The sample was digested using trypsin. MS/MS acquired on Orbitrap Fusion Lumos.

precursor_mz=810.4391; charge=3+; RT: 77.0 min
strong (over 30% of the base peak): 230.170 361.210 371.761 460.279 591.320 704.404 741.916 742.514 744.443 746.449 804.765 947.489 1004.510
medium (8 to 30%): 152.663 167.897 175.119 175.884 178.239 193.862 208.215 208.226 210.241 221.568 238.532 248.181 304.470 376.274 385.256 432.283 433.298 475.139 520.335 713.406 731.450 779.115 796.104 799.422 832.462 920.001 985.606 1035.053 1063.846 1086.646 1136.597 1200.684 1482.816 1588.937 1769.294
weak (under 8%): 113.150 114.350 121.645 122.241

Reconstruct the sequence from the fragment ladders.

The precursor is at m/z 810.4391, its charge is 3+, and its neutral mass is 2428.295 Da.

y ladder (C-terminus first), start = water + proton (19.018):
y1 175.119: +156.101 = R
y3 385.256: +210.137 = a gap that may be L/I + P (this step gives no order)
y4 742.514: +357.258 = K(+229.16)
y? 985.606: +243.092 = a gap that may be D + Q, or E + N, or G + W (this step gives no order)
y? 1086.646: +101.040 = T
y? 1200.684: +114.038 = N
y? 1482.816: +282.132 = an open gap
MH+ minus the last y ion: 946.49 = an open gap

The b-ion series, read from the N-terminus, with a start of 1.007 (one proton):
b1 361.210: +360.203 = M with the terminal +229.16
b2 460.279: +99.069 = V
b3 591.320: +131.041 = M
b4 704.404: +113.084 = L/I
b5 832.462: +128.058 = Q
b6 947.489: +115.027 = D
b7 1004.510: +57.021 = G

From b 1004.510, y 1200.684 and the neutral mass: 225.12 = a gap that may be P + Q (this step gives no order)

Putting the steps together: [TMT6plex]-MVMLQDG(225.12 Da)NT(243.092 Da)K[TMT6plex](210.137 Da)R. This is not a full sequence. Any L could be I.

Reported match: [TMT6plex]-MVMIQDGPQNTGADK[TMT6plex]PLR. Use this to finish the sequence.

225.12 = PQ (calculated 225.111)
243.092 = GAD (calculated 243.086)
210.137 = PL (calculated 210.137)
Peptide mass: 2428.297 Da (calculated).

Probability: 0.99
Annotation:
741.916 y(12)^2
371.761 y(4)^2
230.170 tag ion
947.489 b(6)
591.320 b(3)
460.279 b(2)
704.404 b(4)
361.210 b(1)
742.514 y(4)
1004.510 b(7)
804.765 prec-NH3^3
385.256 y(3)
175.119 y(1)
832.462 b(5)
1086.646 y(8)
1200.684 y(9)
1482.816 y(12)
799.422 y(13)^2
920.001 y(15)^2
985.606 y(7)
1035.053 y(17)^2
713.406 y(11)^2
432.283 a(2)